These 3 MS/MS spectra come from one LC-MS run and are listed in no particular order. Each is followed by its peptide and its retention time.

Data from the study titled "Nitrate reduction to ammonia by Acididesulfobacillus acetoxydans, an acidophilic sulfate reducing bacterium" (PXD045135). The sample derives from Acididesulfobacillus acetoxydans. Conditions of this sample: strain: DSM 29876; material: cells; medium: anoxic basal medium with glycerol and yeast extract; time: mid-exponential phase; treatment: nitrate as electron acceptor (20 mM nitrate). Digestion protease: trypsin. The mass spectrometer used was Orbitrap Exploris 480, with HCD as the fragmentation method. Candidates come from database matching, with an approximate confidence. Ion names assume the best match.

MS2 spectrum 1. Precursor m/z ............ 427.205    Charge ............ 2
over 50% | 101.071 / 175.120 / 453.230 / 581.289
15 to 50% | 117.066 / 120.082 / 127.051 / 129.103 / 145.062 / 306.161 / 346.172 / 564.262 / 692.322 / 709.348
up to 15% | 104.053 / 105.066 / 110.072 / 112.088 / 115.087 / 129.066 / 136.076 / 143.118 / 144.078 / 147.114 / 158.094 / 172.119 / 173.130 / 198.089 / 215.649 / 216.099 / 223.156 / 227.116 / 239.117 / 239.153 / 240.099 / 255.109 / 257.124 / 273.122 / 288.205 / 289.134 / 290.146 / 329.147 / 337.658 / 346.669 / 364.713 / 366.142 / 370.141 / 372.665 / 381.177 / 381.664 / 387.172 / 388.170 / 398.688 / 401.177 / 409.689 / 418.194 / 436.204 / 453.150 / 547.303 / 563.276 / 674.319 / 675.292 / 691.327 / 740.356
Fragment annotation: 175.120 -> y1 +R | 306.161 -> y2 +M | 453.230 -> y3 +F | 581.289 -> y4 +Q | 709.348 -> y5 +Q | 145.062 -> b2 +GS | 273.122 -> b3 +Q | 401.177 -> b4 +Q | 158.094 -> y1-17 | 289.134 -> y2-17 | 436.204 -> y3-17 | 563.276 -> y4-18 | 564.262 -> y4-17 | 692.322 -> y5-17 | 127.051 -> b2-18 | 255.109 -> b3-18 | 117.066 -> a2 | 418.194 -> precursor-18^2+ | 198.089 -> internal-SQ-18 | 216.099 -> internal-SQ | 257.124 -> internal-QQ | 101.071 -> immonium Q | 104.053 -> immonium M | 112.088 -> immonium R-17 | 120.082 -> immonium F
Interpretation: GSQQFMR (99%)
Eluted at 9.6 min

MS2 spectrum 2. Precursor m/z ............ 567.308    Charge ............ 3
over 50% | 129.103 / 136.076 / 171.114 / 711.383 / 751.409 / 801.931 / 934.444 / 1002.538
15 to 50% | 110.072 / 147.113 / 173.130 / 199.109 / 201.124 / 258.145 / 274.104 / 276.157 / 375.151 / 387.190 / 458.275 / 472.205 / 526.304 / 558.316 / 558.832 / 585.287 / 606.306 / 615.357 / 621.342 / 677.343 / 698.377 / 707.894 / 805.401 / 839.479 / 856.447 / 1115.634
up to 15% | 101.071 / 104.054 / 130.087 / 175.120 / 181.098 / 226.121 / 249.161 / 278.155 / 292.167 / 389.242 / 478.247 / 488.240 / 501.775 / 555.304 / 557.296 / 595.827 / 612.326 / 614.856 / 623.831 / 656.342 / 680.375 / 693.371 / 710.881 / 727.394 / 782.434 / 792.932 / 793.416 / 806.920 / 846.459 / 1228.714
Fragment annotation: 147.113 -> y1 +K | 276.157 -> y2 +E | 389.242 -> y3 +L | 526.304 -> y4 +H | 711.383 -> y6 +GQ | 839.479 -> y7 +K | 1002.538 -> y8 +Y | 501.775 -> y8^2+ | 1115.634 -> y9 +I | 558.316 -> y9^2+ | 1228.714 -> y10 +I | 614.856 -> y10^2+ | 707.894 -> y12^2+ +GE | 751.409 -> y13^2+ +S | 801.931 -> y14^2+ +T | 199.109 -> b2 +PT | 472.205 -> b5 +SGE | 585.287 -> b6 +I | 698.377 -> b7 +I | 656.342 -> b12^2+ | 129.103 -> y1-18 | 130.087 -> y1-17 | 693.371 -> y6-18 | 792.932 -> y14-18^2+ | 793.416 -> y14-17^2+ | 181.098 -> b2-18 | 171.114 -> a2 | 258.145 -> a3 | 557.296 -> a6 | 274.104 -> internal-SGE | 292.167 -> internal-YK | 375.151 -> internal-TSGE | 387.190 -> internal-SGEI | 101.071 -> immonium Q | 110.072 -> immonium H | 136.076 -> immonium Y | 615.357 -> y10^2+ isotope
Interpretation: PTSGEIIYKGQHLEK (99%)
Eluted at 18.4 min

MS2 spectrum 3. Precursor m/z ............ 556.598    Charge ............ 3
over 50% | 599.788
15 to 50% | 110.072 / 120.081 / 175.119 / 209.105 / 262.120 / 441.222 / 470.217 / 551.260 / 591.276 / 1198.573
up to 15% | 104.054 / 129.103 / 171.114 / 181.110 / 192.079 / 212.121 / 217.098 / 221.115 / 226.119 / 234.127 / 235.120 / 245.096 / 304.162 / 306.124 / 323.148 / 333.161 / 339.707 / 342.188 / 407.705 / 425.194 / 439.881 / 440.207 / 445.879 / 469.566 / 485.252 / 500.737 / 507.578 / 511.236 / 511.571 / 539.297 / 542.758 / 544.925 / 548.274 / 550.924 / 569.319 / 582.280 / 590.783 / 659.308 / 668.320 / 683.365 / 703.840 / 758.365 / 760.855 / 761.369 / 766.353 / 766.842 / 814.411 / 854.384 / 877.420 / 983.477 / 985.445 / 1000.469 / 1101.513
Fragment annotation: 175.119 -> y1 +R | 304.162 -> y2 +E | 441.222 -> y3 +H | 221.115 -> y3^2+ | 569.319 -> y4 +K | 683.365 -> y5 +N | 342.188 -> y5^2+ | 814.411 -> y6 +M | 407.705 -> y6^2+ | 1000.469 -> y8 +GE | 500.737 -> y8^2+ | 1101.513 -> y9 +T | 551.260 -> y9^2+ | 1198.573 -> y10 +P | 599.788 -> y10^2+ | 445.879 -> y11^3+ +H | 703.840 -> y12^2+ +A | 760.855 -> y13^2+ +N | 507.578 -> y13^3+ | 262.120 -> b2 +FN | 333.161 -> b3 +A | 470.217 -> b4 +H | 668.320 -> b6 +PT | 854.384 -> b8 +GE | 590.783 -> y10-18^2+ | 591.276 -> y10-17^2+ | 659.308 -> y11-18^2+ | 245.096 -> b2-17 | 234.127 -> a2 | 550.924 -> precursor-17^3+ | 181.110 -> internal-AH-28 | 209.105 -> internal-AH | 235.120 -> internal-HP | 323.148 -> internal-NAH | 104.054 -> immonium M | 110.072 -> immonium H | 120.081 -> immonium F
Interpretation: FNAHPTGEMNKHER (99%)
Eluted at 8.3 min